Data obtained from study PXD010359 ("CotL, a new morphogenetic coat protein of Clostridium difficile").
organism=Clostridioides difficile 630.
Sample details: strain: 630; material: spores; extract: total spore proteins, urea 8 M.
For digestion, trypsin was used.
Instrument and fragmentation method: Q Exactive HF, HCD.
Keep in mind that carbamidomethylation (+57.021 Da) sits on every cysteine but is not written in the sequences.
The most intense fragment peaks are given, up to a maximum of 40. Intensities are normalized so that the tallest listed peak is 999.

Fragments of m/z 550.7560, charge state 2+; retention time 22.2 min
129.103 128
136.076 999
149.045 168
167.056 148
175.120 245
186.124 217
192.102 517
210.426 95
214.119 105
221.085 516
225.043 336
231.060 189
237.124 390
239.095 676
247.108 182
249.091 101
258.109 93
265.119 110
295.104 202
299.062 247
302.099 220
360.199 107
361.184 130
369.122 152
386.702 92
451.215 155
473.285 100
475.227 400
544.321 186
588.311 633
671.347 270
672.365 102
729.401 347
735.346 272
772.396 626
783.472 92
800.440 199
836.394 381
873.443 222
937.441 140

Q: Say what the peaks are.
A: 136.076 (Y immonium), 175.120 (y1), 237.124 (a2), 247.108 (b2-H2O), 265.119 (b2), 361.184 (y3), 475.227 (y4), 588.311 (y5), 671.347 (y6-CH4SO), 735.346 (y6), 772.396 (y7-CH4SO), 836.394 (y7), 873.443 (y8-CH4SO), 937.441 (y8)

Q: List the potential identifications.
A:
  YTTM(+15.99)INGER, 0.99